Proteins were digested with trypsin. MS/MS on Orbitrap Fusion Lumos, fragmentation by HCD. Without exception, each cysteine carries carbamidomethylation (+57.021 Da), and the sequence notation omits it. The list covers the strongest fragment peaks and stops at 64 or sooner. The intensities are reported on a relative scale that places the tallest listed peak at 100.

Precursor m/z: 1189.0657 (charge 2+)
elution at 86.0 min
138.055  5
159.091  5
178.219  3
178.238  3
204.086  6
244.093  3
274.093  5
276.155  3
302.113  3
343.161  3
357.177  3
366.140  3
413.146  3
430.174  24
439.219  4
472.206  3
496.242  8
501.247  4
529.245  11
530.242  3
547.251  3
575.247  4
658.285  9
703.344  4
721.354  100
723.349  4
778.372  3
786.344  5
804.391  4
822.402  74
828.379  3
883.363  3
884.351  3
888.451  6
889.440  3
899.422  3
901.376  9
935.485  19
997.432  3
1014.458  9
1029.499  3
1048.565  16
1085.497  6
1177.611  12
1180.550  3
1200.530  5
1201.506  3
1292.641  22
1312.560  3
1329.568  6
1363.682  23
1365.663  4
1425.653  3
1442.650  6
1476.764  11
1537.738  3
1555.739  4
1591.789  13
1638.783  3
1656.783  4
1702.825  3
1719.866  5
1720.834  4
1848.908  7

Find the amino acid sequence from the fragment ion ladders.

The precursor sits at m/z 1189.0657 with charge 2+, so the neutral mass is 2376.117 Da.

y-ion series, C-terminus onward, starting at 19.018 (water plus a proton):
y2 276.155: +257.137 = a gap, perhaps E + K, or R + T
y3 439.219: +163.064 = Y
y4 496.242: +57.023 = G
y6 721.354: +225.112 = a gap, perhaps P + Q
y7 822.402: +101.048 = T
y8 935.485: +113.083 = L/I
y9 1048.565: +113.080 = L/I
y10 1177.611: +129.046 = E
y11 1292.641: +115.030 = D
y12 1363.682: +71.041 = A
y13 1476.764: +113.082 = L/I
y14 1591.789: +115.025 = D
y15 1719.866: +128.077 = Q
y16 1848.908: +129.042 = E
Interval from the last y ion to the full peptide (MH+): 528.22 = a gap, not read here

b ladder, starting at 1.007 for a proton, read from the N-terminus:
b2 302.113: +301.106 = a gap, perhaps D + W
b3 430.174: +128.061 = Q
b4 529.245: +99.071 = V
b5 658.285: +129.040 = E
b6 786.344: +128.059 = Q
b7 901.376: +115.032 = D
b8 1014.458: +113.082 = L/I
b9 1085.497: +71.039 = A
b10 1200.530: +115.033 = D
b11 1329.568: +129.038 = E
b12 1442.650: +113.082 = L/I
b13 1555.739: +113.089 = L/I
b14 1656.783: +101.044 = T

These steps get as far as (301.106 Da)QVEQDLADELLT(225.112 Da)GY(257.137 Da), leaving the gaps open. Each L may be isoleucine.

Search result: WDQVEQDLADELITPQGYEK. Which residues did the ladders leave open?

Gap 301.106 -> WD (301.106)
Gap 225.112 -> PQ (225.111)
Gap 257.137 -> EK (257.138)
Total: 2376.112 Da calculated, 2376.117 Da from the precursor.

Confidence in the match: 99%
Assignments: 721.354 (y6+) | 822.402 (y7+) | 430.174 (b3+) | 1363.682 (y12+) | 1292.641 (y11+) | 935.485 (y8+) | 1048.565 (y9+) | 1591.789 (y14+) | 1177.611 (y10+) | 529.245 (b4+) | 1476.764 (y13+) | 658.285 (b5+) | 901.376 (b7+) | 1014.458 (b8+) | 496.242 (y4+) | 1848.908 (y16+) | 1442.650 (b12+) | 1329.568 (b11+) | 1085.497 (b9+) | 786.344 (b6+) | 1200.530 (b10+) | 159.091 (immonium W) | 1719.866 (y15+) | 501.247 (a4+) | 804.391 (y7-H2O+) | 575.247 (int(PQGYE)) | 439.219 (y3+) | 1656.783 (b14+) | 1555.739 (b13+) | 703.344 (y6-H2O+) | 302.113 (b2+) | 1702.825 (y15-NH3+) | 357.177 (int(QVE)) | 884.351 (b7-NH3+) | 997.432 (b8-NH3+) | 1180.550 (precursor-NH3++) | 1029.499 (y18-H2O++) | 413.146 (b3-NH3+) | 276.155 (y2+) | 1638.783 (b14-H2O+) | 343.161 (int(DQV)) | 883.363 (b7-H2O+) | 1537.738 (b13-H2O+) | 244.093 (int(DQ)) | 472.206 (int(DQVE))